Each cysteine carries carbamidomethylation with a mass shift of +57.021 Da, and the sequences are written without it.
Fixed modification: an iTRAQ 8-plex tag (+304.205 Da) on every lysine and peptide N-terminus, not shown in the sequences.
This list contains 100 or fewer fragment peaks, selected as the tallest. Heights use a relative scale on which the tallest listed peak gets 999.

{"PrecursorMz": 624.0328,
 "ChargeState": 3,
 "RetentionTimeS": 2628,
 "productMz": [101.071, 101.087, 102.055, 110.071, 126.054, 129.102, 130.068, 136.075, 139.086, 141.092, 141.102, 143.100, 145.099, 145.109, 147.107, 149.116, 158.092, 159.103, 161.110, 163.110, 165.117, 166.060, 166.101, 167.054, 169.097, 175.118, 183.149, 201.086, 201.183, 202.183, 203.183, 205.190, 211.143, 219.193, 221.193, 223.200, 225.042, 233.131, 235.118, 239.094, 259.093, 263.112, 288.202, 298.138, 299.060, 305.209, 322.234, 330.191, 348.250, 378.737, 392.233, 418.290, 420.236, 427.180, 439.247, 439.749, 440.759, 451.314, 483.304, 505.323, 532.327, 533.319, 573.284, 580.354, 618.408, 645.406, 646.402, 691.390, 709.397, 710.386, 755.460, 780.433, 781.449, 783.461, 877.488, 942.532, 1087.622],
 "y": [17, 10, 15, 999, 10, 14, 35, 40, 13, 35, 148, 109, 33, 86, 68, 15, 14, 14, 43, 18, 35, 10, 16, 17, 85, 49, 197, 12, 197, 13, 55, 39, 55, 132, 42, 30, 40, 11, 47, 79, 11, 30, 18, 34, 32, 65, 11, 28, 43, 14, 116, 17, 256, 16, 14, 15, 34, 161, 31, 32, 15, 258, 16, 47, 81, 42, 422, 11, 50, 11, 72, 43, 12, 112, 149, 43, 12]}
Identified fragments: 451.314 y1, 580.354 y2, 709.397 y3, 780.433 y4, 877.488 y5, 439.247 y5^2+, 1087.622 y7, 420.236 b1, 533.319 b2, 646.402 b3, 783.461 b4, 392.233 b4^2+, 440.759 b5^2+, 710.386 b10^2+, 691.390 y3-H2O, 505.323 a2, 618.408 a3, 755.460 a4, 141.102 PA-CO internal, 169.097 PA internal, 183.149 PL-CO internal, 201.086 AE internal, 211.143 PL internal, 235.118 HP internal, 298.138 PAE internal, 427.180 PAEE internal, 102.055 E immonium, 110.071 H immonium, 305.209 tag ion, 439.749 y5^2+ isotope
Ranked matches: {"DLLHPLPAEEK": 0.99}
Modified residues: only the fixed ones; Calculated mass: 1869.0821 Da; Error: -3.0 ppm; Protein match: 40S ribosomal protein S27 (RpS27, Q9VBU9); Protein positions: 6-16; Species: Drosophila melanogaster

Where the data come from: The sample under study is from Drosophila melanogaster. Recorded for this sample: material: male reproductive system (testis, accessory gland, ejaculatory duct, ejaculatory bulb); extract: TiO2 phosphopeptide enrichment; mixed conditions: Wolbachia wMel-infected and uninfected males, 3 replicates each. enzyme=trypsin. These are HCD spectra acquired on Q Exactive HF.